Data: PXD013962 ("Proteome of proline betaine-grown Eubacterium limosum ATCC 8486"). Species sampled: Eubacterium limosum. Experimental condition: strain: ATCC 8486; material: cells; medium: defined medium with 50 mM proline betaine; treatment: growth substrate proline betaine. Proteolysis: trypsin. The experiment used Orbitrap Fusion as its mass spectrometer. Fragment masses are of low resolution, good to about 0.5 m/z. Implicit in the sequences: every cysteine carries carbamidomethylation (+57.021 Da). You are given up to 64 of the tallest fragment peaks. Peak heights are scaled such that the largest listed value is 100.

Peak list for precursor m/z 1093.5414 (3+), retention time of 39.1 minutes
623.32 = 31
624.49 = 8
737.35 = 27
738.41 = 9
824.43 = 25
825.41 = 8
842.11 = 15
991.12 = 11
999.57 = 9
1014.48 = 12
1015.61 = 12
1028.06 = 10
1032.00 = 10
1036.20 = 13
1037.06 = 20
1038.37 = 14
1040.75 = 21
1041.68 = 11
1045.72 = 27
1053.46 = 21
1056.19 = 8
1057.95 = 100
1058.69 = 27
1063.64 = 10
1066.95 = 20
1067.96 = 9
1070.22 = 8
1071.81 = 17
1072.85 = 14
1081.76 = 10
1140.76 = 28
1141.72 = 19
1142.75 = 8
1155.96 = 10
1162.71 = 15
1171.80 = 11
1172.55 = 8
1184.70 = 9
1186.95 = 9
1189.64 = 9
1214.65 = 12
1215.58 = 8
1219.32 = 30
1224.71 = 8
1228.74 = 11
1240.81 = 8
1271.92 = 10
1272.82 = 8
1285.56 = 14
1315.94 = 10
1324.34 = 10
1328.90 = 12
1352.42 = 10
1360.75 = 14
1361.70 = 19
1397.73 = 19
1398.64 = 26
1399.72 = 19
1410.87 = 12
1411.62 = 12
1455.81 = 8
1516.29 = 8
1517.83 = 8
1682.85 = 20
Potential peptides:
  IAEMIQTNLAEAGIQVSVDEQTISNPDYTK - highly likely, 90%
PTMs: none | Calculated mass: 3277.6024 Da | Precursor error: -0.0 ppm | Intensity explained: 31% | Backbone bonds with an ion: 12 of 29 | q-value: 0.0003 | Species: Eubacterium limosum | Order not fixed by the main ion series: I1-N8, A10-E11, G13-I14, Q15-V16, S17-Q21, P26-Y28, T29-K30
Peaks accounted for: y5 (623.32), y6 +N (737.35), y7 +S (824.43), y9 +TI (1038.37), y22^2+ (1189.64), b9 (1014.48), b11 +AE (1214.65), b12 +A (1285.56), b14 +GI (1455.81), b16 +QV (1682.85), b16^2+ (842.11), b22^2+ (1171.80), b24^2+ +IS (1271.92), b25^2+ +N (1328.90), b28^2+ +PDY (1516.29), b22-H2O^2+ (1162.71), b23-H2O^2+ (1219.32), y5 isotope (624.49), y6 isotope (738.41), y7 isotope (825.41), b11 isotope (1215.58)